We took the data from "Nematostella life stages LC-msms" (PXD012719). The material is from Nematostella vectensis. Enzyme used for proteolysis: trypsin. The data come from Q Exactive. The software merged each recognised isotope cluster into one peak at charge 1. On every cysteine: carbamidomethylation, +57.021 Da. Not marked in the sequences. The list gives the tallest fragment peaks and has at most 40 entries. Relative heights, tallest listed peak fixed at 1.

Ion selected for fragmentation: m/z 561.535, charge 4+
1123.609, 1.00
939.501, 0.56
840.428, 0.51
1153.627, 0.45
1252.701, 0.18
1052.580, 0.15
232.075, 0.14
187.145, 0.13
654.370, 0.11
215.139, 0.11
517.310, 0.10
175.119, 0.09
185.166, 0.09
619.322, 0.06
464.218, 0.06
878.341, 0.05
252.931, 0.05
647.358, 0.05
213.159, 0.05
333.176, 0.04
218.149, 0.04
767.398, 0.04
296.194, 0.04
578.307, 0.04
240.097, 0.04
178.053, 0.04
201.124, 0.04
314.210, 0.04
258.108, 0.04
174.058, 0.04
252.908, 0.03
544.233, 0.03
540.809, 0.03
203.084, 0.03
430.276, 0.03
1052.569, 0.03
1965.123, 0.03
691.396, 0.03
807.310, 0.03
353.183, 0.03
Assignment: ACIDMTDALVTLVGEHSVVGR
Confidence in the match: high
PTMs: only the fixed ones; Chemical formula: C94H159N27O32S2; Calculated monoisotopic mass: 2242.1086 Da; Cleavages seen: 12 of 20; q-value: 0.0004; From protein: Superoxide dismutase [Cu-Zn] (NEMVEDRAFT_v1g165732, A7S2P2); Precursor neutral mass: 2242.111 Da
Peaks accounted for: 175.119 (y1), 185.166 (internal LV-CO), 187.145 (internal TL-CO), 201.124 (internal VT), 213.159 (internal LV), 215.139 (internal TL), 232.075 (b2), 314.210 (internal LVT), 430.276 (y4), 517.310 (y5), 654.370 (y6), 807.310 (b7), 840.428 (y8), 878.341 (b8), 939.501 (y9), 1052.580 (y10), 1153.627 (y11), 1252.701 (y12)